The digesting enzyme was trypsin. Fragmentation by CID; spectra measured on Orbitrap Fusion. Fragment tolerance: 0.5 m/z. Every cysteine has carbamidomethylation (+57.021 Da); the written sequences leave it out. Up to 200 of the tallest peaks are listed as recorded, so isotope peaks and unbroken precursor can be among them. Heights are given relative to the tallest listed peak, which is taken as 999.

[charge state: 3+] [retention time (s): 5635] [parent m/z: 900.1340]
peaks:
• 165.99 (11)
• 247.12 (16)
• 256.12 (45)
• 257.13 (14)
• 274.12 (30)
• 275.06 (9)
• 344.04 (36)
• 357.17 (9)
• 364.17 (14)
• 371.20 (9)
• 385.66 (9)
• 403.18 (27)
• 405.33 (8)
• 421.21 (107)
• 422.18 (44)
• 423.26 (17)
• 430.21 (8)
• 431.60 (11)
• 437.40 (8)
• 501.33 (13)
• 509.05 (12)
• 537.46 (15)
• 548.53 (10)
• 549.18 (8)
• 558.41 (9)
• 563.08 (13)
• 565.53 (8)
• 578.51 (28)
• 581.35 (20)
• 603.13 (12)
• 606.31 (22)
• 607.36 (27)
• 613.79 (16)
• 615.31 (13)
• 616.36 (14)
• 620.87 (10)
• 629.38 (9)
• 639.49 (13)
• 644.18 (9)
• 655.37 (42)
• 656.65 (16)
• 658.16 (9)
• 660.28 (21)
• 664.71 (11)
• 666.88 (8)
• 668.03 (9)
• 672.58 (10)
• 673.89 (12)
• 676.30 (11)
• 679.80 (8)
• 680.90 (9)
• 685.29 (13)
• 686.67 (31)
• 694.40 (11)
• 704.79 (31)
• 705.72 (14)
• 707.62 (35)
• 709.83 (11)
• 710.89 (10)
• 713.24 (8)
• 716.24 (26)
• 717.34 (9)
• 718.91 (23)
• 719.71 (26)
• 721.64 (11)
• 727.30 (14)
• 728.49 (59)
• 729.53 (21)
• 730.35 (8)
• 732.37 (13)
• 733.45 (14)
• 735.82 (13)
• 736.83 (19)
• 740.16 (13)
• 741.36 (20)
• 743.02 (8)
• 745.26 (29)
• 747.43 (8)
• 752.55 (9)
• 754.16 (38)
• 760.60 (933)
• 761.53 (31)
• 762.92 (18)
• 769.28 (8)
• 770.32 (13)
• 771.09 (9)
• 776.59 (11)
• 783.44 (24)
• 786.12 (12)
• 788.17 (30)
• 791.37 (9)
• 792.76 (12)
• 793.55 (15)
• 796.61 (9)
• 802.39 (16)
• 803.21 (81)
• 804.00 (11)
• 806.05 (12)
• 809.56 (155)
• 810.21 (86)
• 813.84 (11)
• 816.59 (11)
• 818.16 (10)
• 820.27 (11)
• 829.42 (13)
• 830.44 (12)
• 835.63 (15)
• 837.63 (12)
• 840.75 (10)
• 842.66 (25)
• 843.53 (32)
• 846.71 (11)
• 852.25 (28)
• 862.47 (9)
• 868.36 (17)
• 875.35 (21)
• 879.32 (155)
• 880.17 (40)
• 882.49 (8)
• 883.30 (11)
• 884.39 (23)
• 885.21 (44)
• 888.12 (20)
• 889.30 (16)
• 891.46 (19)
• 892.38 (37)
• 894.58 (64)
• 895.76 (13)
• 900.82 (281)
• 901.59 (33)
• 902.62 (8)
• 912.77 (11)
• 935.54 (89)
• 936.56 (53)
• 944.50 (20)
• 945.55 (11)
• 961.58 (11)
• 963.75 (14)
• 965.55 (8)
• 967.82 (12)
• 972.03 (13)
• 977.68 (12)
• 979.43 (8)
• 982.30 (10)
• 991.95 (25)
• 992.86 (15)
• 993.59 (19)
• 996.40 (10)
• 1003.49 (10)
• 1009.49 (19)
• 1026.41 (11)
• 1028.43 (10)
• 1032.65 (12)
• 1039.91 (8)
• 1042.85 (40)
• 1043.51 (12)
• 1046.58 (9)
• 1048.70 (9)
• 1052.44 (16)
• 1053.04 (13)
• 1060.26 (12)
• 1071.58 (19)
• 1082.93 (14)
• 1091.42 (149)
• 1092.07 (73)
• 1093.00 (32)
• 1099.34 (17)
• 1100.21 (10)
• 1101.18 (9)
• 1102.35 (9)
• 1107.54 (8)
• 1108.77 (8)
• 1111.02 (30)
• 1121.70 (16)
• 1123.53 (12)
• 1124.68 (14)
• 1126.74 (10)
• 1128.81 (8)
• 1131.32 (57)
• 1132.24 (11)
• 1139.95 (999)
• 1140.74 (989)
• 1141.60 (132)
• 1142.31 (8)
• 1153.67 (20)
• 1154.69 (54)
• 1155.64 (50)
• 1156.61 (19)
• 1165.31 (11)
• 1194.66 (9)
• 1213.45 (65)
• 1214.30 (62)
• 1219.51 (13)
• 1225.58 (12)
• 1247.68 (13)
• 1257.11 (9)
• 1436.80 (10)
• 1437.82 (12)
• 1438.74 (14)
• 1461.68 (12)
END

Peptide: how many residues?
Number of residues: 26.

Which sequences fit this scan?
SSVM[+15.9949]PPTITGFKPNAPLTDLNPAASR
Conf.: very strong, 99%
Other contenders: n/a

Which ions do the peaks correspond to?
256.12 is b3-H2O, 274.12 is b3, 403.18 is b4-H2O, 421.21 is b4, 716.24 is b7, 717.34 is b7+i, 718.91 is y14^2, 728.49 is y7, 729.53 is y7+i, 803.21 is y23-H2O^3, 809.56 is y23^3, 843.53 is y8, 885.21 is y17^2, 935.54 is y18^2, 944.50 is y9, 945.55 is y9+i, 1091.42 is y21^2, 1139.95 is y22^2, 1154.69 is y11, 1155.64 is y11+i, 1213.45 is y23^2